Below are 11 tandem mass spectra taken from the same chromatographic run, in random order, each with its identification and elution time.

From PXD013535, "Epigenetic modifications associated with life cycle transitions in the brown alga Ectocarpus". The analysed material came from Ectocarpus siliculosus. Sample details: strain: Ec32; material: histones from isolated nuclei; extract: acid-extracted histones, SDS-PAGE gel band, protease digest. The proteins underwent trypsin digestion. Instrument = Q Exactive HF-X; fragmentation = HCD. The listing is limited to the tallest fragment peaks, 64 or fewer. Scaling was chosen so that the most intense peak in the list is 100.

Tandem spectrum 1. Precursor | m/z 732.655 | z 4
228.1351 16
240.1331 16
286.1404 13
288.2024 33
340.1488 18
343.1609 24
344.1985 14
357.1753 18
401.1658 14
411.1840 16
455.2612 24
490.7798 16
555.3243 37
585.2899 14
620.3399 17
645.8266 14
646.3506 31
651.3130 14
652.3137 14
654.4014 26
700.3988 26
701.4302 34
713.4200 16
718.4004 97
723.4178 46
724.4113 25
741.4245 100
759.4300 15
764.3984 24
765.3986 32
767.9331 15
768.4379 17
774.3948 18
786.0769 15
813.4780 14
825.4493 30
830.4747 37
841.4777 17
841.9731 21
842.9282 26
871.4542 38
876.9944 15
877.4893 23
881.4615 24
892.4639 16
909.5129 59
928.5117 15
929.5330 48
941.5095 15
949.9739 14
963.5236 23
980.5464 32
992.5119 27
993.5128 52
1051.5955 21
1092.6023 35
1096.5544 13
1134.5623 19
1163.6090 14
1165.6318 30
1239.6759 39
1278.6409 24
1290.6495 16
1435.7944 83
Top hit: RLGLDVSPAAANIDVPVFYVEGLEVKR
Match confidence: 99%
Assigned peaks:
228.1351 16 internal NI
240.1331 16 internal PAA
286.1404 13 internal GLD
288.2024 33 n/a
340.1488 18 n/a
343.1609 24 internal NID
344.1985 14 internal PVF
357.1753 18 n/a
401.1658 14 n/a
411.1840 16 n/a
455.2612 24 b9++
490.7798 16 b10++
555.3243 37 b5
585.2899 14 n/a
620.3399 17 y10++
645.8266 14 n/a
646.3506 31 n/a
651.3130 14 n/a
652.3137 14 n/a
654.4014 26 n/a
700.3988 26 n/a
701.4302 34 y6
713.4200 16 n/a
718.4004 97 y12++
723.4178 46 b7-H2O
724.4113 25 n/a
741.4245 100 b7
759.4300 15 n/a
764.3984 24 n/a
765.3986 32 n/a
767.9331 15 y13++
768.4379 17 y13++ isotope
774.3948 18 n/a
786.0769 15 n/a
813.4780 14 n/a
825.4493 30 y14++
830.4747 37 y7
841.4777 17 n/a
841.9731 21 n/a
842.9282 26 n/a
871.4542 38 n/a
876.9944 15 n/a
877.4893 23 n/a
881.4615 24 n/a
892.4639 16 n/a
909.5129 59 b9
928.5117 15 n/a
929.5330 48 y8
941.5095 15 n/a
949.9739 14 n/a
963.5236 23 b10-NH3
980.5464 32 b10
992.5119 27 n/a
993.5128 52 n/a
1051.5955 21 b11
1092.6023 35 y9
1096.5544 13 n/a
1134.5623 19 n/a
1163.6090 14 n/a
1165.6318 30 b12
1239.6759 39 y10
1278.6409 24 n/a
1290.6495 16 n/a
1435.7944 83 y12
Probable second peptide in the scan: LADGLDIIM(ox)SLER, charge 2, m/z 731.38; its peaks: b4 357.1753, b6 585.2899, y5 651.3130, y6 764.3984, y8 992.5119
Elution time: 85.5 minutes

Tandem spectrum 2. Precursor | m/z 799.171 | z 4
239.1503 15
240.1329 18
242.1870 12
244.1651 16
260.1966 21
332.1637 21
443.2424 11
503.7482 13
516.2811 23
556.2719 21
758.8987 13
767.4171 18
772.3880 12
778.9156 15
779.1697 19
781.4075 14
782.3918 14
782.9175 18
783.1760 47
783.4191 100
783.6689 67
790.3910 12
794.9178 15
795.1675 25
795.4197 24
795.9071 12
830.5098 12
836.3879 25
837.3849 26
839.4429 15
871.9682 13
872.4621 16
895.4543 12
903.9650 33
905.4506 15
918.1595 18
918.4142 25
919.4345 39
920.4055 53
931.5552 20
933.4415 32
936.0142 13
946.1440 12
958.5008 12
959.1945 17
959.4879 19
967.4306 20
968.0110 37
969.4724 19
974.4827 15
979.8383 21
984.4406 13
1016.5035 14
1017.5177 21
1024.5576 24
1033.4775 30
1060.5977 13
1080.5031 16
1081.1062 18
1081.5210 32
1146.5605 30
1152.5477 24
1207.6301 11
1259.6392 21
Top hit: KQWSQM(ox)DIIIKEITQQM(ox)ETTKQNVLK
Match confidence: 99%
Assigned peaks:
239.1503 15 b2-H2O
240.1329 18 b2-NH3
242.1870 12 y2-H2O
244.1651 16 n/a
260.1966 21 y2
332.1637 21 n/a
443.2424 11 b3
503.7482 13 n/a
516.2811 23 n/a
556.2719 21 n/a
758.8987 13 b12++
767.4171 18 n/a
772.3880 12 n/a
778.9156 15 n/a
779.1697 19 n/a
781.4075 14 n/a
782.3918 14 n/a
782.9175 18 n/a
783.1760 47 n/a
783.4191 100 n/a
783.6689 67 n/a
790.3910 12 n/a
794.9178 15 p-NH3++++
795.1675 25 p-NH3++++ isotope
795.4197 24 p-NH3++++ 2nd isotope
795.9071 12 n/a
830.5098 12 y7
836.3879 25 n/a
837.3849 26 n/a
839.4429 15 y14++
871.9682 13 y15-CH4SO++
872.4621 16 y15-CH4SO++ isotope
895.4543 12 y15-NH3++
903.9650 33 y15++
905.4506 15 n/a
918.1595 18 n/a
918.4142 25 n/a
919.4345 39 n/a
920.4055 53 b7
931.5552 20 y8
933.4415 32 n/a
936.0142 13 y16-CH4SO++
946.1440 12 n/a
958.5008 12 n/a
959.1945 17 n/a
959.4879 19 y16-NH3++
967.4306 20 n/a
968.0110 37 y16++
969.4724 19 b8-CH4SO
974.4827 15 n/a
979.8383 21 y24+++
984.4406 13 n/a
1016.5035 14 n/a
1017.5177 21 n/a
1024.5576 24 y17++
1033.4775 30 b8
1060.5977 13 y9
1080.5031 16 n/a
1081.1062 18 y18++
1081.5210 32 n/a
1146.5605 30 b9
1152.5477 24 n/a
1207.6301 11 y10
1259.6392 21 b10
Elution time: 61.2 minutes

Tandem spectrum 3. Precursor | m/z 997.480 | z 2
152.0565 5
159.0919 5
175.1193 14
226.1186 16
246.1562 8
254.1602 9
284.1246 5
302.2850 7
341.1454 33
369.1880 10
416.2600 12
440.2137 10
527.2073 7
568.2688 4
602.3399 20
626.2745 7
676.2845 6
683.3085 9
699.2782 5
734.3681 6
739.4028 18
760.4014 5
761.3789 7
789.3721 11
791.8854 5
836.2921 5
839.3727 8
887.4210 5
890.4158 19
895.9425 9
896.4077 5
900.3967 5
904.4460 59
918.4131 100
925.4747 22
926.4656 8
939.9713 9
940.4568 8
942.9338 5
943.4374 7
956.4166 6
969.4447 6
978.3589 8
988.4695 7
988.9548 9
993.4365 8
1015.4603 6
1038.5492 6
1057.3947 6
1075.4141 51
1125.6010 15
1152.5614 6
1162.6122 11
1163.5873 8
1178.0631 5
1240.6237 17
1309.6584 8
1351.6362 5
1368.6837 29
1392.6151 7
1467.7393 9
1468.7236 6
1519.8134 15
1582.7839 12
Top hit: DAPQDVQDSIWHWAVAR
Match confidence: 99%
Assigned peaks:
152.0565 5 n/a
159.0919 5 imm. W
175.1193 14 y1
226.1186 16 internal PQ
246.1562 8 y2
254.1602 9 n/a
284.1246 5 b3
302.2850 7 n/a
341.1454 33 internal PQD
369.1880 10 n/a
416.2600 12 y4
440.2137 10 internal PQDV
527.2073 7 b5
568.2688 4 internal PQDVQ
602.3399 20 y5
626.2745 7 b6
676.2845 6 n/a
683.3085 9 n/a
699.2782 5 n/a
734.3681 6 y12++
739.4028 18 y6
760.4014 5 n/a
761.3789 7 n/a
789.3721 11 n/a
791.8854 5 y13++
836.2921 5 n/a
839.3727 8 n/a
887.4210 5 n/a
890.4158 19 n/a
895.9425 9 y15-NH3++
896.4077 5 n/a
900.3967 5 n/a
904.4460 59 y15++
918.4131 100 n/a
925.4747 22 y7
926.4656 8 n/a
939.9713 9 y16++
940.4568 8 n/a
942.9338 5 n/a
943.4374 7 n/a
956.4166 6 n/a
969.4447 6 n/a
978.3589 8 n/a
988.4695 7 p-H2O++
988.9548 9 p-NH3++
993.4365 8 n/a
1015.4603 6 n/a
1038.5492 6 y8
1057.3947 6 n/a
1075.4141 51 n/a
1125.6010 15 y9
1152.5614 6 n/a
1162.6122 11 n/a
1163.5873 8 n/a
1178.0631 5 n/a
1240.6237 17 y10
1309.6584 8 n/a
1351.6362 5 y11-NH3
1368.6837 29 y11
1392.6151 7 b12
1467.7393 9 y12
1468.7236 6 n/a
1519.8134 15 n/a
1582.7839 12 y13
Elution time: 81.1 minutes

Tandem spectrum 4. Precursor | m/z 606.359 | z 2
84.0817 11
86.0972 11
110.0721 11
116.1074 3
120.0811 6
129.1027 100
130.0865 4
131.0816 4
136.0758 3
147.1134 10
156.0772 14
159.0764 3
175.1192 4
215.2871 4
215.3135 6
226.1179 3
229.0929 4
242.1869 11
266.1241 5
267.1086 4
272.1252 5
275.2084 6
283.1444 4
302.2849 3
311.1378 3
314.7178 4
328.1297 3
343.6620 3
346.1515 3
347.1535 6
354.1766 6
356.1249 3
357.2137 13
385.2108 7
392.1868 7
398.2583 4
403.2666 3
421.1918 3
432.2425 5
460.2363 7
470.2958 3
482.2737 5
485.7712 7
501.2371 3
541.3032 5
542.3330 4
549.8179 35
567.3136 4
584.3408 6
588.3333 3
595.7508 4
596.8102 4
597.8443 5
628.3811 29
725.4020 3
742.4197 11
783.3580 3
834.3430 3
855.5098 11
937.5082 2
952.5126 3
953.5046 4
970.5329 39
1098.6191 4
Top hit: IKDLNPQQKK
Match confidence: 99%
Assigned peaks:
84.0817 11 imm. K-NH3
86.0972 11 imm. L/I
110.0721 11 n/a
116.1074 3 n/a
120.0811 6 n/a
129.1027 100 y1-H2O
130.0865 4 y1-NH3
131.0816 4 n/a
136.0758 3 n/a
147.1134 10 y1
156.0772 14 n/a
159.0764 3 n/a
175.1192 4 n/a
215.2871 4 n/a
215.3135 6 n/a
226.1179 3 internal PQ
229.0929 4 n/a
242.1869 11 b2
266.1241 5 n/a
267.1086 4 n/a
272.1252 5 n/a
275.2084 6 y2
283.1444 4 n/a
302.2849 3 n/a
311.1378 3 n/a
314.7178 4 n/a
328.1297 3 n/a
343.6620 3 n/a
346.1515 3 n/a
347.1535 6 n/a
354.1766 6 internal PQQ
356.1249 3 n/a
357.2137 13 b3
385.2108 7 n/a
392.1868 7 n/a
398.2583 4 n/a
403.2666 3 y3
421.1918 3 n/a
432.2425 5 n/a
460.2363 7 n/a
470.2958 3 b4
482.2737 5 internal PQQK
485.7712 7 y8++
501.2371 3 n/a
541.3032 5 y9-NH3++
542.3330 4 n/a
549.8179 35 y9++
567.3136 4 b5-NH3
584.3408 6 b5
588.3333 3 n/a
595.7508 4 n/a
596.8102 4 n/a
597.8443 5 p-NH3++
628.3811 29 y5
725.4020 3 y6-NH3
742.4197 11 y6
783.3580 3 n/a
834.3430 3 n/a
855.5098 11 y7
937.5082 2 b8
952.5126 3 y8-H2O
953.5046 4 y8-NH3
970.5329 39 y8
1098.6191 4 y9
Elution time: 18.7 minutes

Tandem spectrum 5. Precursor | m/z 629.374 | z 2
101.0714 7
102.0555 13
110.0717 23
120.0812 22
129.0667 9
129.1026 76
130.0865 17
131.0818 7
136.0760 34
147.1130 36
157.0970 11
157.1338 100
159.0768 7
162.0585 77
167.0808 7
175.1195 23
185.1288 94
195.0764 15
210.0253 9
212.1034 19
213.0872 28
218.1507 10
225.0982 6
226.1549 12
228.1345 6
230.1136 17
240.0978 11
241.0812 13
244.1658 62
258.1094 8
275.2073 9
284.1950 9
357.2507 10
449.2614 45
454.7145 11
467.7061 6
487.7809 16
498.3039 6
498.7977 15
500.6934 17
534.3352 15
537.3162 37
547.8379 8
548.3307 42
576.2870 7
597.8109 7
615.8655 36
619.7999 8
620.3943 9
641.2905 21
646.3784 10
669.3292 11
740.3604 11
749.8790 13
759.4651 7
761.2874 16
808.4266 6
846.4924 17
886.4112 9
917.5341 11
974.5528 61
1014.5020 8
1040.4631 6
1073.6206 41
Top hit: AIVGASLEEIKK
Match confidence: 99%
Assigned peaks:
101.0714 7 n/a
102.0555 13 imm. E
110.0717 23 n/a
120.0812 22 n/a
129.0667 9 n/a
129.1026 76 y1-H2O
130.0865 17 y1-NH3
131.0818 7 n/a
136.0760 34 n/a
147.1130 36 y1
157.0970 11 n/a
157.1338 100 a2
159.0768 7 n/a
162.0585 77 n/a
167.0808 7 n/a
175.1195 23 n/a
185.1288 94 b2
195.0764 15 n/a
210.0253 9 n/a
212.1034 19 n/a
213.0872 28 n/a
218.1507 10 n/a
225.0982 6 n/a
226.1549 12 n/a
228.1345 6 internal VGA
230.1136 17 n/a
240.0978 11 n/a
241.0812 13 n/a
244.1658 62 n/a
258.1094 8 n/a
275.2073 9 y2
284.1950 9 b3
357.2507 10 n/a
449.2614 45 n/a
454.7145 11 n/a
467.7061 6 n/a
487.7809 16 y9++
498.3039 6 n/a
498.7977 15 n/a
500.6934 17 n/a
534.3352 15 n/a
537.3162 37 y10++
547.8379 8 n/a
548.3307 42 n/a
576.2870 7 n/a
597.8109 7 n/a
615.8655 36 n/a
619.7999 8 n/a
620.3943 9 n/a
641.2905 21 n/a
646.3784 10 y5
669.3292 11 n/a
740.3604 11 n/a
749.8790 13 n/a
759.4651 7 y6
761.2874 16 n/a
808.4266 6 n/a
846.4924 17 y7
886.4112 9 n/a
917.5341 11 y8
974.5528 61 y9
1014.5020 8 n/a
1040.4631 6 n/a
1073.6206 41 y10
Elution time: 42.9 minutes

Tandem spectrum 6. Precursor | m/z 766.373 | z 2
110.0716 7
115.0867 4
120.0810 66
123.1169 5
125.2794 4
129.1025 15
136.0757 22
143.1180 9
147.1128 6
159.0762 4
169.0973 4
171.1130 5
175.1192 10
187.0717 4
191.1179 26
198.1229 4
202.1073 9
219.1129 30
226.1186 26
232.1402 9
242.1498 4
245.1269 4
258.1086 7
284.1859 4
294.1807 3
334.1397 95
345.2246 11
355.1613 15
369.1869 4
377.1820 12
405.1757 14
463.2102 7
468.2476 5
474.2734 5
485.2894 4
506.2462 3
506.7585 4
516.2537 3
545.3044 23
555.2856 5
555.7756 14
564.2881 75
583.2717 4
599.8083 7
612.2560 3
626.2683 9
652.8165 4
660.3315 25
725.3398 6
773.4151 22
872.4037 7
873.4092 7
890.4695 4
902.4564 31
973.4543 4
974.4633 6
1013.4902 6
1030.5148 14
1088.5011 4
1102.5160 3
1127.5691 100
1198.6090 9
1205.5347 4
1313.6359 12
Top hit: FADAPQEIDAELGR
Match confidence: 99%
Assigned peaks:
110.0716 7 n/a
115.0867 4 n/a
120.0810 66 imm. F
123.1169 5 n/a
125.2794 4 n/a
129.1025 15 n/a
136.0757 22 n/a
143.1180 9 internal LG-CO
147.1128 6 n/a
159.0762 4 internal AD-CO
169.0973 4 internal AP
171.1130 5 internal LG
175.1192 10 y1
187.0717 4 internal AD
191.1179 26 a2
198.1229 4 internal PQ-CO
202.1073 9 n/a
219.1129 30 b2
226.1186 26 internal PQ
232.1402 9 y2
242.1498 4 n/a
245.1269 4 n/a
258.1086 7 internal QE
284.1859 4 n/a
294.1807 3 n/a
334.1397 95 b3
345.2246 11 y3
355.1613 15 internal PQE
369.1869 4 n/a
377.1820 12 a4
405.1757 14 b4
463.2102 7 n/a
468.2476 5 internal PQEI
474.2734 5 n/a
485.2894 4 n/a
506.2462 3 n/a
506.7585 4 y9-H2O++
516.2537 3 n/a
545.3044 23 y5
555.2856 5 y10-H2O++
555.7756 14 y10-NH3++
564.2881 75 y10++
583.2717 4 internal PQEID
599.8083 7 y11++
612.2560 3 n/a
626.2683 9 n/a
652.8165 4 n/a
660.3315 25 y6
725.3398 6 n/a
773.4151 22 y7
872.4037 7 n/a
873.4092 7 n/a
890.4695 4 n/a
902.4564 31 y8
973.4543 4 n/a
974.4633 6 n/a
1013.4902 6 y9-NH3
1030.5148 14 y9
1088.5011 4 n/a
1102.5160 3 n/a
1127.5691 100 y10
1198.6090 9 y11
1205.5347 4 n/a
1313.6359 12 y12
Elution time: 62.2 minutes

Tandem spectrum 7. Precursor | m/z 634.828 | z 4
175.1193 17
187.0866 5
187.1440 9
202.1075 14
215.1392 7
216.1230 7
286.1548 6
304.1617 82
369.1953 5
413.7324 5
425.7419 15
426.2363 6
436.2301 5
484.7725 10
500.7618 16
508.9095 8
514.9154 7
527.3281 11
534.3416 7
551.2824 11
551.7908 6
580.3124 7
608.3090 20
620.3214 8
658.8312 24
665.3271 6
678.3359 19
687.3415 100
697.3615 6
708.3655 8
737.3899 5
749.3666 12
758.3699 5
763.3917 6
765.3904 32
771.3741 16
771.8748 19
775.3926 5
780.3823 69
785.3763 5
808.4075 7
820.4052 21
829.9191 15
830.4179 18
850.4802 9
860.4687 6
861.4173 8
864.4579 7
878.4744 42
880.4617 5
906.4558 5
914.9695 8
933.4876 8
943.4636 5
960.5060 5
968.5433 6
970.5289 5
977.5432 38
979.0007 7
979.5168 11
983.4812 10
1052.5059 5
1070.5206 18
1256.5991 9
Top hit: LTDLHQGIVWGTNTPQTVRDER
Match confidence: 99%
Assigned peaks:
175.1193 17 y1
187.0866 5 n/a
187.1440 9 a2
202.1075 14 n/a
215.1392 7 b2
216.1230 7 n/a
286.1548 6 y2-H2O
304.1617 82 y2
369.1953 5 n/a
413.7324 5 n/a
425.7419 15 n/a
426.2363 6 internal PQTV
436.2301 5 internal LHQG
484.7725 10 n/a
500.7618 16 y8++
508.9095 8 n/a
514.9154 7 n/a
527.3281 11 n/a
534.3416 7 n/a
551.2824 11 y9++
551.7908 6 n/a
580.3124 7 b5
608.3090 20 y10++
620.3214 8 n/a
658.8312 24 y11++
665.3271 6 n/a
678.3359 19 y12-H2O++
687.3415 100 y12++
697.3615 6 internal PQTVRD
708.3655 8 b6
737.3899 5 a7
749.3666 12 n/a
758.3699 5 n/a
763.3917 6 n/a
765.3904 32 b7
771.3741 16 y13-H2O++
771.8748 19 y13-NH3++
775.3926 5 n/a
780.3823 69 y13++
785.3763 5 n/a
808.4075 7 y21+++
820.4052 21 n/a
829.9191 15 y14++
830.4179 18 y14++ isotope
850.4802 9 a8
860.4687 6 b8-H2O
861.4173 8 n/a
864.4579 7 n/a
878.4744 42 b8
880.4617 5 n/a
906.4558 5 y16-NH3++
914.9695 8 y16++
933.4876 8 n/a
943.4636 5 n/a
960.5060 5 n/a
968.5433 6 n/a
970.5289 5 n/a
977.5432 38 b9
979.0007 7 y17++
979.5168 11 n/a
983.4812 10 n/a
1052.5059 5 n/a
1070.5206 18 n/a
1256.5991 9 n/a
Elution time: 52.0 minutes

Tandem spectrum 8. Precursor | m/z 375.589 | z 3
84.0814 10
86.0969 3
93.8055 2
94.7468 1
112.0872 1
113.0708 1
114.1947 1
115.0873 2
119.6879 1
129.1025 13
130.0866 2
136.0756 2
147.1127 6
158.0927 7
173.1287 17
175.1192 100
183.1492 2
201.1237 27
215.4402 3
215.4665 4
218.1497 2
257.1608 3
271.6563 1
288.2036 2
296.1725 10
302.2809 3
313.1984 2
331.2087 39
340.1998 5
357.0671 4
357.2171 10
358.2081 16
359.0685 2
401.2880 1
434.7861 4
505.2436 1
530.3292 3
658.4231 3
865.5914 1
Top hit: KKPLKEILR
Match confidence: 99%
Assigned peaks:
84.0814 10 imm. K-NH3
86.0969 3 imm. L/I
93.8055 2 n/a
94.7468 1 n/a
112.0872 1 imm. R-NH3
113.0708 1 n/a
114.1947 1 n/a
115.0873 2 n/a
119.6879 1 n/a
129.1025 13 b2++
130.0866 2 n/a
136.0756 2 n/a
147.1127 6 n/a
158.0927 7 y1-NH3
173.1287 17 n/a
175.1192 100 y1
183.1492 2 n/a
201.1237 27 n/a
215.4402 3 n/a
215.4665 4 n/a
218.1497 2 n/a
257.1608 3 n/a
271.6563 1 n/a
288.2036 2 y2
296.1725 10 n/a
302.2809 3 n/a
313.1984 2 n/a
331.2087 39 n/a
340.1998 5 n/a
357.0671 4 n/a
357.2171 10 n/a
358.2081 16 n/a
359.0685 2 n/a
401.2880 1 y3
434.7861 4 y7++
505.2436 1 n/a
530.3292 3 y4
658.4231 3 y5
865.5914 1 n/a
Elution time: 22.2 minutes

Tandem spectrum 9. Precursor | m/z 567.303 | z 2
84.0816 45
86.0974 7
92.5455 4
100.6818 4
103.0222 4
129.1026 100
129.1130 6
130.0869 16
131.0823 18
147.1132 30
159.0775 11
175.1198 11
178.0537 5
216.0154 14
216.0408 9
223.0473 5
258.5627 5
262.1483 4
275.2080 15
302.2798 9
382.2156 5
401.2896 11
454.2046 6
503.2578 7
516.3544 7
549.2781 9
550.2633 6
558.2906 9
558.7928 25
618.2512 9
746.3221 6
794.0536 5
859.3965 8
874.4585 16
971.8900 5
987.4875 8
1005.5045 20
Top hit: KMNEDQLKK
Match confidence: 99%
Assigned peaks:
84.0816 45 imm. K-NH3
86.0974 7 imm. L/I
92.5455 4 n/a
100.6818 4 n/a
103.0222 4 n/a
129.1026 100 y1-H2O
129.1130 6 n/a
130.0869 16 y1-NH3
131.0823 18 n/a
147.1132 30 y1
159.0775 11 n/a
175.1198 11 n/a
178.0537 5 n/a
216.0154 14 n/a
216.0408 9 n/a
223.0473 5 n/a
258.5627 5 n/a
262.1483 4 n/a
275.2080 15 y2
302.2798 9 n/a
382.2156 5 n/a
401.2896 11 n/a
454.2046 6 n/a
503.2578 7 y8++
516.3544 7 y4
549.2781 9 n/a
550.2633 6 n/a
558.2906 9 p-H2O++
558.7928 25 p-NH3++
618.2512 9 b5
746.3221 6 b6
794.0536 5 n/a
859.3965 8 b7
874.4585 16 y7
971.8900 5 n/a
987.4875 8 b8
1005.5045 20 y8
Elution time: 17.7 minutes

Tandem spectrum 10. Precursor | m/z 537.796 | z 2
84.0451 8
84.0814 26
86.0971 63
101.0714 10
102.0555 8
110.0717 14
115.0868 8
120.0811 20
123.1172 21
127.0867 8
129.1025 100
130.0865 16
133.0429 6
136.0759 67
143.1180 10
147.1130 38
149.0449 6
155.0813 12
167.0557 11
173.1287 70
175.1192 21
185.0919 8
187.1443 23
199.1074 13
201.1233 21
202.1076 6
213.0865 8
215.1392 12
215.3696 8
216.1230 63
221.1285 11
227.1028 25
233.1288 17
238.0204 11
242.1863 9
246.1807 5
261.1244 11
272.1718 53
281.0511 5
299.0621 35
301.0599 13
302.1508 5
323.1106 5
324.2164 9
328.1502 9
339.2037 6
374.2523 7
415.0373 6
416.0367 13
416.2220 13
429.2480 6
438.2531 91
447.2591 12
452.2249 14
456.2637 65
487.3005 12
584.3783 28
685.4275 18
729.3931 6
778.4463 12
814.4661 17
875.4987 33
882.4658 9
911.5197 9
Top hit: YPETPGLAVK
Match confidence: 99%
Assigned peaks:
84.0451 8 imm. E-H2O
84.0814 26 imm. K-NH3
86.0971 63 imm. L/I
101.0714 10 n/a
102.0555 8 imm. E
110.0717 14 n/a
115.0868 8 n/a
120.0811 20 n/a
123.1172 21 n/a
127.0867 8 n/a
129.1025 100 y1-H2O
130.0865 16 y1-NH3
133.0429 6 n/a
136.0759 67 imm. Y
143.1180 10 n/a
147.1130 38 y1
149.0449 6 n/a
155.0813 12 n/a
167.0557 11 n/a
173.1287 70 n/a
175.1192 21 n/a
185.0919 8 n/a
187.1443 23 n/a
199.1074 13 n/a
201.1233 21 n/a
202.1076 6 n/a
213.0865 8 n/a
215.1392 12 n/a
215.3696 8 n/a
216.1230 63 n/a
221.1285 11 n/a
227.1028 25 n/a
233.1288 17 a2
238.0204 11 n/a
242.1863 9 n/a
246.1807 5 y2
261.1244 11 b2
272.1718 53 n/a
281.0511 5 n/a
299.0621 35 n/a
301.0599 13 n/a
302.1508 5 n/a
323.1106 5 n/a
324.2164 9 n/a
328.1502 9 internal PET
339.2037 6 internal PGLA
374.2523 7 n/a
415.0373 6 n/a
416.0367 13 n/a
416.2220 13 n/a
429.2480 6 n/a
438.2531 91 n/a
447.2591 12 y9-H2O++
452.2249 14 n/a
456.2637 65 y9++
487.3005 12 n/a
584.3783 28 y6
685.4275 18 y7
729.3931 6 n/a
778.4463 12 n/a
814.4661 17 y8
875.4987 33 n/a
882.4658 9 n/a
911.5197 9 y9
Elution time: 45.7 minutes

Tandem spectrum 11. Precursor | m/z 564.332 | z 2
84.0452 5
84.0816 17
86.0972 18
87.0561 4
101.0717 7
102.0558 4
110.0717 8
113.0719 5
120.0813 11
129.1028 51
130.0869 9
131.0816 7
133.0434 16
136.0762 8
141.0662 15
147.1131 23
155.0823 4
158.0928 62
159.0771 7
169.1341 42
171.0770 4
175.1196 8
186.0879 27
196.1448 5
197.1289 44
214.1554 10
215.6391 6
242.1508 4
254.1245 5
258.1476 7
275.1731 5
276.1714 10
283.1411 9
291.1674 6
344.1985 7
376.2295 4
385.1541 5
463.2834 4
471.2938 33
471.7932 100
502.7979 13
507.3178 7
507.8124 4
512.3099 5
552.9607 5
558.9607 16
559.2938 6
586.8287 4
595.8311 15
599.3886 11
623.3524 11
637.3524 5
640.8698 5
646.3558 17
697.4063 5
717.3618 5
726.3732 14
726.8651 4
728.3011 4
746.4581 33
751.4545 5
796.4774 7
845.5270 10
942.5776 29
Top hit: NAPVFKPVQK
Match confidence: 99%
Assigned peaks:
84.0452 5 imm. Q-NH3
84.0816 17 imm. K-NH3
86.0972 18 n/a
87.0561 4 a1
101.0717 7 imm. Q
102.0558 4 n/a
110.0717 8 n/a
113.0719 5 n/a
120.0813 11 imm. F
129.1028 51 y1-H2O
130.0869 9 y1-NH3
131.0816 7 n/a
133.0434 16 n/a
136.0762 8 n/a
141.0662 15 n/a
147.1131 23 y1
155.0823 4 n/a
158.0928 62 a2
159.0771 7 n/a
169.1341 42 internal PV-CO
171.0770 4 n/a
175.1196 8 n/a
186.0879 27 b2
196.1448 5 n/a
197.1289 44 internal PV
214.1554 10 n/a
215.6391 6 n/a
242.1508 4 n/a
254.1245 5 n/a
258.1476 7 y2-NH3
275.1731 5 y2
276.1714 10 internal FK
283.1411 9 b3
291.1674 6 n/a
344.1985 7 internal PVF
376.2295 4 n/a
385.1541 5 n/a
463.2834 4 y8-NH3++
471.2938 33 y4
471.7932 100 y8++
502.7979 13 n/a
507.3178 7 n/a
507.8124 4 n/a
512.3099 5 n/a
552.9607 5 n/a
558.9607 16 n/a
559.2938 6 n/a
586.8287 4 n/a
595.8311 15 n/a
599.3886 11 y5
623.3524 11 n/a
637.3524 5 n/a
640.8698 5 n/a
646.3558 17 n/a
697.4063 5 n/a
717.3618 5 n/a
726.3732 14 n/a
726.8651 4 n/a
728.3011 4 n/a
746.4581 33 y6
751.4545 5 n/a
796.4774 7 n/a
845.5270 10 y7
942.5776 29 y8
Elution time: 27.8 minutes